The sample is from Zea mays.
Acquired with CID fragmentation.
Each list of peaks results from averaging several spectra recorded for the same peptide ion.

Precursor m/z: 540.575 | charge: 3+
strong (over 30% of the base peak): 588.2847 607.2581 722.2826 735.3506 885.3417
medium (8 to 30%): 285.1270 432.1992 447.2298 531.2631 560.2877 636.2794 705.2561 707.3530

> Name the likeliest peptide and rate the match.
- FHFVGFYN(deam)C(cam)WNK 95%

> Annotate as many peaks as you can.
b2: 285.1270
b3: 432.1992
y3: 447.2298
b4: 531.2631
a5: 560.2877
b5: 588.2847
y4: 607.2581
y5-NH3: 705.2561
a6: 707.3530
y5: 722.2826
b6: 735.3506
y6: 885.3417

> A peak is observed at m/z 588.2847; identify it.
Peak m/z 588.2847 -> b5: the first 5 residues (FHFVG), charge 1+.